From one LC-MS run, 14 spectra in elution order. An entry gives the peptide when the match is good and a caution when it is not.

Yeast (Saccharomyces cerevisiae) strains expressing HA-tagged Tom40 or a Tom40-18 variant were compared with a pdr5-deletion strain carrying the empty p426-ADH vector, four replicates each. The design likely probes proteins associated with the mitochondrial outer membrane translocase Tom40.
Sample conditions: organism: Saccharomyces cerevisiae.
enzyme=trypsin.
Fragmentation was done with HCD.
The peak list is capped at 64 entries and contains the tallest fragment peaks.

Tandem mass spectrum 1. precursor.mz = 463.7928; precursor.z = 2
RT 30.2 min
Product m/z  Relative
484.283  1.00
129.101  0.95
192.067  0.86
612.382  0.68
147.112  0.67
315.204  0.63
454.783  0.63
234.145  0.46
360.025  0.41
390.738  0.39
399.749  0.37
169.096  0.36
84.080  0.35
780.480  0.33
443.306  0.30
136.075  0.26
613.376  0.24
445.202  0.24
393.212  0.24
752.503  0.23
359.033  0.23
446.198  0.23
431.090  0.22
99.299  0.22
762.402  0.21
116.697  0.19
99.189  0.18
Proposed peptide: RLVDKPAK
Assignment confidence: fair
Alternative assignments: none found
Labelled peaks: 84.080 [immonium K-NH3], 129.101 [y1-H2O+], 147.112 [y1+], 169.096 [PA internal], 315.204 [y3+], 390.738 [b7++], 443.306 [y4+], 454.783 [precursor-H2O++], 484.283 [b4+], 612.382 [b5+], 780.480 [b7+]

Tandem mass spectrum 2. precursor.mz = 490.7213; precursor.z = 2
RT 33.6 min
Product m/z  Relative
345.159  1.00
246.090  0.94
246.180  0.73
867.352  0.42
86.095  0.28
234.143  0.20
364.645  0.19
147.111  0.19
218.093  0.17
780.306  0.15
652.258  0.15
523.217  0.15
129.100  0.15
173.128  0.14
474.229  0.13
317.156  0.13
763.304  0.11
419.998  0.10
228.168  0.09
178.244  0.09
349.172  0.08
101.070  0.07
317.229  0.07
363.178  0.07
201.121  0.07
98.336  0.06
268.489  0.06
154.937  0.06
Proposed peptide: LSQEC[+71.0371]DSK
Assignment confidence: good
Alternative assignments: none found
Labelled peaks: 86.095 [immonium L/I], 101.070 [immonium Q], 129.100 [y1-H2O+], 147.111 [y1+], 173.128 [a2+], 201.121 [b2+], 234.143 [y2+], 349.172 [y3+], 523.217 [y4+], 652.258 [y5+], 763.304 [y6-NH3+], 780.306 [y6+], 867.352 [y7+]

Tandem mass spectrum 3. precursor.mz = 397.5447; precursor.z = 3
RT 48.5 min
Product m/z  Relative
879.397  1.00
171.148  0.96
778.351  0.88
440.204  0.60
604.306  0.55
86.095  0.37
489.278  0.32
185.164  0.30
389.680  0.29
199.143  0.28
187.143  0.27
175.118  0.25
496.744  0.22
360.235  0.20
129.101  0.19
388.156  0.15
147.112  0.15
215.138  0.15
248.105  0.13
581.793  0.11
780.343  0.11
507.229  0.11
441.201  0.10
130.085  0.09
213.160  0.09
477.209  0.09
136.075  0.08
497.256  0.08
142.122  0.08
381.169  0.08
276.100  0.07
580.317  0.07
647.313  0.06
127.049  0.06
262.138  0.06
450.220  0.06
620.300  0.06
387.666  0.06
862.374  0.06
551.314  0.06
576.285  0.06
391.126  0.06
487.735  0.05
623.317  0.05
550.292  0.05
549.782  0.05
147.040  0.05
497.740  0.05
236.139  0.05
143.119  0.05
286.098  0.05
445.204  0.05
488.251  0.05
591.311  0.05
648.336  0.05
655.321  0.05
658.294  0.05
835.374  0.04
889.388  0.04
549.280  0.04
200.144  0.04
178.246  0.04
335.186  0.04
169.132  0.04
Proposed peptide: VVITC[+71.0371]DEGKR
Assignment confidence: good
Alternative assignments: none found
Labelled peaks: 86.095 [immonium L/I], 171.148 [a2+], 175.118 [y1+], 185.164 [VI-CO internal], 187.143 [IT-CO internal], 199.143 [b2+], 200.144 [b2+ M+1], 213.160 [VI internal], 215.138 [IT internal], 236.139 [y4-H2O++], 248.105 [TC[+71.0371]-CO internal], 276.100 [TC[+71.0371] internal], 360.235 [y3+], 381.169 [y6-NH3++], 389.680 [y6++], 391.126 [TC[+71.0371]D internal], 440.204 [y7++], 487.735 [y8-H2O++], 488.251 [VITC[+71.0371] internal], 489.278 [y4+], 496.744 [y8++], 604.306 [y5+], 778.351 [y6+], 862.374 [y7-NH3+], 879.397 [y7+]

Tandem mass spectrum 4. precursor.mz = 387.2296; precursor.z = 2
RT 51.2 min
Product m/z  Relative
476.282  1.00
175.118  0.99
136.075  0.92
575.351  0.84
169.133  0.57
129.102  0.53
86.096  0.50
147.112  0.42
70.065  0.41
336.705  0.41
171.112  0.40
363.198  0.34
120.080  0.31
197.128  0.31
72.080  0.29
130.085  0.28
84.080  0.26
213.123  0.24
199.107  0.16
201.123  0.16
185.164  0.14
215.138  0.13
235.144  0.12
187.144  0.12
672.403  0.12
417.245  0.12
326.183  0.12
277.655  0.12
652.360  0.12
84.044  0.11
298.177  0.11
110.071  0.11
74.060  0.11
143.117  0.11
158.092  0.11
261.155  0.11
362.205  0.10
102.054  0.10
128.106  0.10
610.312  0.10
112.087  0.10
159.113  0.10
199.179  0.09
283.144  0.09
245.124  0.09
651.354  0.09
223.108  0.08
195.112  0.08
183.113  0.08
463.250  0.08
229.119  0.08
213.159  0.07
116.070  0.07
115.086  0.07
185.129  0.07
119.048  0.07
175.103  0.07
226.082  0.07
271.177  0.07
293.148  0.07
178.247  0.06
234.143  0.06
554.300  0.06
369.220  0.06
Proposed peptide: TPVLTSR
Assignment confidence: firm
Alternative assignments: none found
Monoisotopic mass: 772.4443 Da; Explained intensity: 54%; Residues the ladder does not order: T5-S6
Labelled peaks: 70.065 [immonium P], 72.080 [immonium V], 74.060 [a1+], 86.096 [immonium L/I], 112.087 [immonium R-NH3], 158.092 [y1-NH3+], 169.133 [PV-CO internal], 171.112 [a2+], 175.118 [y1+], 185.164 [VL-CO internal], 187.144 [LT-CO internal], 197.128 [PV internal], 199.107 [b2+], 213.159 [VL internal], 215.138 [LT internal], 245.124 [y2-NH3+], 298.177 [b3+], 336.705 [y6++], 363.198 [y3+], 476.282 [y4+], 575.351 [y5+], 672.403 [y6+]

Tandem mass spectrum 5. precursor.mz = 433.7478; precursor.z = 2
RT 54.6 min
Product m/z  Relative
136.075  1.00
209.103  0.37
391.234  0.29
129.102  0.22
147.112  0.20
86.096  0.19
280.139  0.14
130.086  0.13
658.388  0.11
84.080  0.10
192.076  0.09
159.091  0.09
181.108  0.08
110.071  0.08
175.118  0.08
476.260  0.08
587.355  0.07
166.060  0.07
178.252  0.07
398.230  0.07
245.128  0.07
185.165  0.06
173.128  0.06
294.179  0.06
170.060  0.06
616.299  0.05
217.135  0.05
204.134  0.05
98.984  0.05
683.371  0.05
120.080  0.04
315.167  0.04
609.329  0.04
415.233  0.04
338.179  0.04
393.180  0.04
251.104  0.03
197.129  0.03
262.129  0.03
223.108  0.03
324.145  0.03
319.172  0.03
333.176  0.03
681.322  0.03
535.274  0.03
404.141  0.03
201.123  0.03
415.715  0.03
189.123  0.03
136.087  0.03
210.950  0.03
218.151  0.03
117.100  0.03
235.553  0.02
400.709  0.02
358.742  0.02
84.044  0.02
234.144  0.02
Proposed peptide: AHAPVPFK
Assignment confidence: firm
Alternative assignments: none found
Monoisotopic mass: 865.4810 Da; Explained intensity: 42%; Residues the ladder does not order: P4-V5
Labelled peaks: 84.080 [immonium K-NH3], 110.071 [immonium H], 120.080 [immonium F], 129.102 [y1-H2O+], 130.086 [y1-NH3+], 147.112 [y1+], 181.108 [a2+], 209.103 [b2+], 262.129 [b3-H2O+], 280.139 [b3+], 294.179 [y2+], 391.234 [y3+], 398.230 [y7++], 476.260 [b5+], 587.355 [y5+], 658.388 [y6+]

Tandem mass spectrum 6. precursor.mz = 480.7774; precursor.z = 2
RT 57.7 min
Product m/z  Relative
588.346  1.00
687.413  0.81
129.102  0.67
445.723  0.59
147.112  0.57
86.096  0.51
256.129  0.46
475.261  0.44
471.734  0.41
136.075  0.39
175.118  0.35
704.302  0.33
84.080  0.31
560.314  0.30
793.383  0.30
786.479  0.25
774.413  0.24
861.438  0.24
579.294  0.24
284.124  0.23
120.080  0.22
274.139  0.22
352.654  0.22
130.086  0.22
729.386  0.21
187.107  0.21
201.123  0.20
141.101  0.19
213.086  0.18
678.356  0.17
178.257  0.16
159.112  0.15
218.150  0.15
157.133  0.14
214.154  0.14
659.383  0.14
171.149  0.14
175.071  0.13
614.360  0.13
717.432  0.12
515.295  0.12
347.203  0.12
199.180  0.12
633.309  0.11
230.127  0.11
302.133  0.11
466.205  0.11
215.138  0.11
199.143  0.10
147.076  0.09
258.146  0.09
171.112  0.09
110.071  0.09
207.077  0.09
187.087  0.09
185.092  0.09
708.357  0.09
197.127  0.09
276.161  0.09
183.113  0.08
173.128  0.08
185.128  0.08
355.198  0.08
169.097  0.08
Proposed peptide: SSVVLQATR
Assignment confidence: firm
Alternative assignments: none found
Monoisotopic mass: 959.5400 Da; Explained intensity: 31%; Residues the ladder does not order: A7-T8
Labelled peaks: 86.096 [immonium L/I], 147.076 [a2+], 175.071 [b2+], 175.118 [y1+], 256.129 [b3-H2O+], 274.139 [b3+], 347.203 [y3+], 355.198 [b4-H2O+], 475.261 [y4+], 588.346 [y5+], 687.413 [y6+], 786.479 [y7+]

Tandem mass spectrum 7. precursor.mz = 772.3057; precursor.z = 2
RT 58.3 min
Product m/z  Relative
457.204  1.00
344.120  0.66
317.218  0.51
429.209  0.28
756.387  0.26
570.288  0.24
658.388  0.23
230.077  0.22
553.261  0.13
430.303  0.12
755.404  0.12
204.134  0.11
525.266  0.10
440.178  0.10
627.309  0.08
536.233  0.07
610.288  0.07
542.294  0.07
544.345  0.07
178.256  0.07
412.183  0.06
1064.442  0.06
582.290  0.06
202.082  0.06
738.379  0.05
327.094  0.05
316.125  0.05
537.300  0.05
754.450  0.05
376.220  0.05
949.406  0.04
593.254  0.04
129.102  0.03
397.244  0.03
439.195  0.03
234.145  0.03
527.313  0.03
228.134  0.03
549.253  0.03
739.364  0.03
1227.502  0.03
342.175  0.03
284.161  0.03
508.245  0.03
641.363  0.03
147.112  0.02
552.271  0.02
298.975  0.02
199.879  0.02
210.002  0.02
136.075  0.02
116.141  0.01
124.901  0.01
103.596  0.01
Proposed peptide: NSDYDDDGIDAESK
Assignment confidence: good
Alternative assignments: none found
Monoisotopic mass: 1542.5958 Da; Explained intensity: 6%; Residues the ladder does not order: N1-S2, D6-I9, D10-E12
Labelled peaks: 129.102 [y1-H2O+], 136.075 [immonium Y], 147.112 [y1+], 202.082 [b2+], 234.145 [y2+], 549.253 [y5+], 949.406 [y9+], 1064.442 [y10+], 1227.502 [y11+]

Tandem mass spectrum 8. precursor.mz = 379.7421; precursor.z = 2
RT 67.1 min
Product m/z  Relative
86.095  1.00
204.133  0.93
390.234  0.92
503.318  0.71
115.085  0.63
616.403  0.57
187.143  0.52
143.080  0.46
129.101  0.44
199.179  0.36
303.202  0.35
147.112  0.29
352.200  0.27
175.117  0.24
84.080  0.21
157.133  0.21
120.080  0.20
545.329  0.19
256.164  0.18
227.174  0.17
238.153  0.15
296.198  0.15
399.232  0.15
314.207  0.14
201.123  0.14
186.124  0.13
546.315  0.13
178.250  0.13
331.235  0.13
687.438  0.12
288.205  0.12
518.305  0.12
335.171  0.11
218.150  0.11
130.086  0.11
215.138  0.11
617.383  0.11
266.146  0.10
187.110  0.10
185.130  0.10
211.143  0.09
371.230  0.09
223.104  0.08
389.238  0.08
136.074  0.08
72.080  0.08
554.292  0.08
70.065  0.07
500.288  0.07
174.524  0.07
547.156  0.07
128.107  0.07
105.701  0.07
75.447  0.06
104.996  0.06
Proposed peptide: AALLSVGK
Assignment confidence: firm
Alternative assignments: none found
Monoisotopic mass: 757.4698 Da; Explained intensity: 70%; Residues the ladder does not order: none
Labelled peaks: 72.080 [immonium V], 84.080 [immonium K-NH3], 86.095 [immonium L/I], 115.085 [a2+], 129.101 [y1-H2O+], 130.086 [y1-NH3+], 143.080 [b2+], 147.112 [y1+], 157.133 [AL-CO internal], 185.130 [AL internal], 186.124 [y2-H2O+], 187.110 [y2-NH3+], 199.179 [LL-CO internal], 201.123 [LS internal], 204.133 [y2+], 227.174 [LL internal], 238.153 [b3-H2O+], 256.164 [b3+], 296.198 [LLS-H2O internal], 303.202 [y3+], 314.207 [LLS internal], 371.230 [precursor-NH3++], 390.234 [y4+], 503.318 [y5+], 616.403 [y6+], 687.438 [y7+]

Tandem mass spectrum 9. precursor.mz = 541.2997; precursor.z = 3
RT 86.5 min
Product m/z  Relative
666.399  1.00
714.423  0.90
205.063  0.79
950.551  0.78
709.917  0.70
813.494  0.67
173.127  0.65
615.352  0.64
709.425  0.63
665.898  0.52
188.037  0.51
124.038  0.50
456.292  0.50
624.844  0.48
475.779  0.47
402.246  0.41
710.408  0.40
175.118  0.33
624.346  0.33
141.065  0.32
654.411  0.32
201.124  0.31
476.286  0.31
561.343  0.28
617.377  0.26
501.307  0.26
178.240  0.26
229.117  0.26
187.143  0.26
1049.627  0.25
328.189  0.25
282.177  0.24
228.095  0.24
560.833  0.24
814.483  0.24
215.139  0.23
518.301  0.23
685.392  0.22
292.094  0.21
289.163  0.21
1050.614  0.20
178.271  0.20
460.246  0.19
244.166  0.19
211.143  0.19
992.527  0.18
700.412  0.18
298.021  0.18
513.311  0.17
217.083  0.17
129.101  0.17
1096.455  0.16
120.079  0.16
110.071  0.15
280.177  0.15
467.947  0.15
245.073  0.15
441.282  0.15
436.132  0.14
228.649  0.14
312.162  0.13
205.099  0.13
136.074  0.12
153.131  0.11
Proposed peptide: GM[Oxidation]SPLAVHVVNVLGGR
Assignment confidence: firm
Alternative assignments: none found
Monoisotopic mass: 1620.8770 Da; Explained intensity: 41%; Residues the ladder does not order: G1-M2
Labelled peaks: 110.071 [immonium H], 141.065 [b2-CH4SO+], 175.118 [y1+], 205.063 [b2+], 228.095 [b3-CH4SO+], 289.163 [y3+], 292.094 [b3+], 402.246 [y4+], 475.779 [y9++], 501.307 [y5+], 560.833 [y11++], 615.352 [y6+], 617.377 [y12++], 665.898 [y13++], 700.412 [y14-H2O++], 709.425 [y14++], 714.423 [y7+], 813.494 [y8+], 950.551 [y9+], 1049.627 [y10+]

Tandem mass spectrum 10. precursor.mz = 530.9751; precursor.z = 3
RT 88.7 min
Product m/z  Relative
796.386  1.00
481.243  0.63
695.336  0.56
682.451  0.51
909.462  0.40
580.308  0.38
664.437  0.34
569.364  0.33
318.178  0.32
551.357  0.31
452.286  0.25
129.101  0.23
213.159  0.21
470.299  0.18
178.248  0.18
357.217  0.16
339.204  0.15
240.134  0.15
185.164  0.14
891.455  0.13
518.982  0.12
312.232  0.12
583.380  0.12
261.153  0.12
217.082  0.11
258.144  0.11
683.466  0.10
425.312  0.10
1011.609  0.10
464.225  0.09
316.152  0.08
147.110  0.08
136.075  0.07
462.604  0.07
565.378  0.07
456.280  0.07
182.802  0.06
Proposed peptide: EKVIVILTDVYGNK
Assignment confidence: firm
Alternative assignments: none found
Monoisotopic mass: 1589.9029 Da; Explained intensity: 87%; Residues the ladder does not order: E1-K2
Labelled peaks: 129.101 [y1-H2O+], 136.075 [immonium Y], 147.110 [y1+], 185.164 [VI-CO internal], 213.159 [VI internal], 217.082 [TD internal], 240.134 [b2-H2O+], 258.144 [b2+], 261.153 [y2+], 316.152 [TDV internal], 318.178 [y3+], 339.204 [b3-H2O+], 357.217 [b3+], 425.312 [VIVI internal], 452.286 [b4-H2O+], 470.299 [b4+], 481.243 [y4+], 551.357 [b5-H2O+], 569.364 [b5+], 580.308 [y5+], 664.437 [b6-H2O+], 682.451 [b6+], 695.336 [y6+], 796.386 [y7+], 891.455 [y8-H2O+], 909.462 [y8+], 1011.609 [b9+]

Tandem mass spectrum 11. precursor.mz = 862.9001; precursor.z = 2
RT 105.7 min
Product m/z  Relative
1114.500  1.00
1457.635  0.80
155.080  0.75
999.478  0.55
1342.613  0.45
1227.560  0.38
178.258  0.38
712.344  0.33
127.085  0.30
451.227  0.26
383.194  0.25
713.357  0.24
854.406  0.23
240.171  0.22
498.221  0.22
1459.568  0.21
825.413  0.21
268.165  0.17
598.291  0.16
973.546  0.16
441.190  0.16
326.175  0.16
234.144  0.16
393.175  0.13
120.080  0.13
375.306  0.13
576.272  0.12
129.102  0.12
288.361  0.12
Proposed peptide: GPIDDIDC[+71.0371]LNFFER
Assignment confidence: good
Alternative assignments: none found
Labelled peaks: 120.080 [immonium F], 127.085 [a2+], 155.080 [b2+], 240.171 [a3+], 268.165 [b3+], 383.194 [b4+], 451.227 [y3+], 498.221 [b5+], 598.291 [y4+], 712.344 [y5+], 825.413 [y6+], 999.478 [y7+], 1114.500 [y8+], 1227.560 [y9+], 1342.613 [y10+], 1457.635 [y11+]

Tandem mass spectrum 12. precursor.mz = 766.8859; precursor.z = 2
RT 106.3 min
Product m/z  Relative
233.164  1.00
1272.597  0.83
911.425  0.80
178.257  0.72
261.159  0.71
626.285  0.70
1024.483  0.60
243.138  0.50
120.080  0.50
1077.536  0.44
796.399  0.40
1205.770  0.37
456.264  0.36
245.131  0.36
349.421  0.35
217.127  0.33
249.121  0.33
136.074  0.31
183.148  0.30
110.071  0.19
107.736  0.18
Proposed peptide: FITFLDAVYDSGGK
Assignment confidence: good
Alternative assignments: none found
Monoisotopic mass: 1531.7559 Da; Explained intensity: 57%; Residues the ladder does not order: F1-I2, T3-F4, A7-V8, Y9-S11, G12-K14
Labelled peaks: 120.080 [immonium F], 136.074 [immonium Y], 233.164 [a2+], 261.159 [b2+], 626.285 [y6+], 796.399 [y8+], 911.425 [y9+], 1024.483 [y10+], 1272.597 [b11+]

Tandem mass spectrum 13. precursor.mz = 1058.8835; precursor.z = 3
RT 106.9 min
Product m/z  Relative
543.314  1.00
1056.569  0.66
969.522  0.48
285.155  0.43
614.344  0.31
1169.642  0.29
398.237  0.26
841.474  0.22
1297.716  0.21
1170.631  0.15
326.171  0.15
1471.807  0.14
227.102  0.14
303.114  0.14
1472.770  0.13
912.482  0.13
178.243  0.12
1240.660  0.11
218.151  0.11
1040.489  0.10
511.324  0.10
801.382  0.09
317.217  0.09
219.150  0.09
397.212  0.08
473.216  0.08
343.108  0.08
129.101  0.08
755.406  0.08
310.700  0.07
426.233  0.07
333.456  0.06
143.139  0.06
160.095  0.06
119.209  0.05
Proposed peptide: GVQLLSSYVTDELGIQC[+71.0371]GALSGANLAPEVAK
Assignment confidence: good
Alternative assignments: none found
Labelled peaks: 129.101 [a2+], 218.151 [y2+], 227.102 [PE internal], 285.155 [b3+], 303.114 [QC[+71.0371] internal], 317.217 [y3+], 326.171 [PEV internal], 398.237 [b4+], 473.216 [GIQC[+71.0371] internal], 511.324 [b5+], 543.314 [y5+], 614.344 [y6+], 841.474 [y8+], 969.522 [y10+], 1056.569 [y11+], 1169.642 [y12+], 1297.716 [y14+]

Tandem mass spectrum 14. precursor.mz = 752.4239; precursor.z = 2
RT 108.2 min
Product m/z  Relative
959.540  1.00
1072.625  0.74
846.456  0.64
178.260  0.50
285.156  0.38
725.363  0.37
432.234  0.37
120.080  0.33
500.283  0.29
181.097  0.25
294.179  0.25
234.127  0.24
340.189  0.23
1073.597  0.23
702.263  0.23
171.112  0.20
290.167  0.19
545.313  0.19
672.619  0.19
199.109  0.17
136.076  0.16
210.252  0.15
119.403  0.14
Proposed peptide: GLNFIISDVIEGVK
Assignment confidence: good
Alternative assignments: none found
Monoisotopic mass: 1502.8344 Da; Explained intensity: 47%; Residues the ladder does not order: G1-L2, F4-I5, S7-I10, E11-K14
Labelled peaks: 120.080 [immonium F], 171.112 [b2+], 285.156 [b3+], 545.313 [b5+], 846.456 [y8+], 959.540 [y9+], 1072.625 [b10+]